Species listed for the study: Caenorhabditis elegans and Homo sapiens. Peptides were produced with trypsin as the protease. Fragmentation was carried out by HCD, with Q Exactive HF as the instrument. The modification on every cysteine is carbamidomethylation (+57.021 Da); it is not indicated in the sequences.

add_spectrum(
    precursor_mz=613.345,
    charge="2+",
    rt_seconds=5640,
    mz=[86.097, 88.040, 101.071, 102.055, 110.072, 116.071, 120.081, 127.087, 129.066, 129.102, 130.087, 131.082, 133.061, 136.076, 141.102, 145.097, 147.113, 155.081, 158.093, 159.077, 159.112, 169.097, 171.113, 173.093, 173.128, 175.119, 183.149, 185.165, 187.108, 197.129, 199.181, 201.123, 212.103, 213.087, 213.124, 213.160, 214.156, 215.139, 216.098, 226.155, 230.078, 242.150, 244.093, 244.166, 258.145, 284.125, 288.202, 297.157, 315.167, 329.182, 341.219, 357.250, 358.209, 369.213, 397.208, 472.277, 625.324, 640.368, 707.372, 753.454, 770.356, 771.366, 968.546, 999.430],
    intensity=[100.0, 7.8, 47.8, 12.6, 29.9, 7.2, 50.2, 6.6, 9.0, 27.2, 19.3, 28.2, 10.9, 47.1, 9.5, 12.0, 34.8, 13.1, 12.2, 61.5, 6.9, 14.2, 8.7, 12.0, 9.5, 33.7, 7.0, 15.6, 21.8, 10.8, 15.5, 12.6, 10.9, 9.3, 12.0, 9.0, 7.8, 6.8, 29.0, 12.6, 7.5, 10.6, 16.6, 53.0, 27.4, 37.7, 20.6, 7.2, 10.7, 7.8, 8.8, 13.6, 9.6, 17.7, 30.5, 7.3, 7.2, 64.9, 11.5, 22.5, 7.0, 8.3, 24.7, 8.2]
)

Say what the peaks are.
m/z 147.113: y1 +K
m/z 244.166: y2 +P
m/z 357.250: y3 +L
m/z 472.277: y4 +D
m/z 640.368: y6 +PA
m/z 753.454: y7 +L
m/z 968.546: y9 +SQ
m/z 159.077: b2 +SA
m/z 258.145: b3 +V
m/z 129.102: y1-H2O
m/z 130.087: y1-NH3
m/z 226.155: y2-H2O
m/z 131.082: a2
m/z 284.125: internal PAD
m/z 297.157: internal VSQ-H2O
m/z 315.167: internal VSQ
m/z 329.182: internal SQL
m/z 397.208: internal LPAD
m/z 86.097: Imm-L/I
m/z 88.040: Imm-D
m/z 101.071: Imm-Q

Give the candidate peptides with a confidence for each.
SAVSQLPADLPK
Reliability: 99%

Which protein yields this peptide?
ATP synthase subunit d, mitochondrial (atp-5, Q17763, Caenorhabditis elegans), residues 42 to 53.